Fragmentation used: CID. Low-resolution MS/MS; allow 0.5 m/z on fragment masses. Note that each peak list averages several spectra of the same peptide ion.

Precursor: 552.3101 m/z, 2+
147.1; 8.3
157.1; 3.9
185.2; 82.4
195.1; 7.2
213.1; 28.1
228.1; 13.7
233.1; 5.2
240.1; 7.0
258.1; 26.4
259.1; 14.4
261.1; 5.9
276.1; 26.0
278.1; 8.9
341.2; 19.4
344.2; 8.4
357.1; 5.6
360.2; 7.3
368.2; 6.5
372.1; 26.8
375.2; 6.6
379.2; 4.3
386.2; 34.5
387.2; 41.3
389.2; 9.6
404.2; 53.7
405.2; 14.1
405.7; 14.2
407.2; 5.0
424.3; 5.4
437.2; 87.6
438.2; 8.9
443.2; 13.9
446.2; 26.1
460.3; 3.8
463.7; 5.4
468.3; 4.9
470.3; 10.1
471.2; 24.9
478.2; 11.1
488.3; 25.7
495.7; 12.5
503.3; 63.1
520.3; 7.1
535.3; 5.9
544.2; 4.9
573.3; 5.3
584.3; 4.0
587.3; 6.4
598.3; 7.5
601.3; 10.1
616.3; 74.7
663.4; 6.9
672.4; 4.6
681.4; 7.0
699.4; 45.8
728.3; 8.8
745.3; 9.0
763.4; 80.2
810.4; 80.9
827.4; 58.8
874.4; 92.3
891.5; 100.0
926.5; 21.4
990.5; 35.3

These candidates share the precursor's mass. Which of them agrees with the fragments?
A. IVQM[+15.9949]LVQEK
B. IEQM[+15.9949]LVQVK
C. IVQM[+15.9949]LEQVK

Chosen: A (IVQM[+15.9949]LVQEK). b and y ions matched in the spectrum: 14 for A, 3 for B and 12 for C.

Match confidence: 99%
Assigned peaks:
mz,ion
147.1,y1
276.1,y2
404.2,y3
503.3,y4
616.3,y5
763.4,y6
891.5,y7
446.2,y7²⁺
990.5,y8
495.7,y8²⁺
213.1,b2
341.2,b3
488.3,b4
601.3,b5
258.1,y2-H2O
386.2,y3-H2O
387.2,y3-NH3
598.3,y5-H2O
745.3,y6-H2O
874.4,y7-NH3
195.1,b2-H2O
470.3,b4-H2O
471.2,b4-NH3
584.3,b5-NH3
810.4,b7-H2O
185.2,a2
460.3,a4
573.3,a5
672.4,a6
405.2,y3 isotope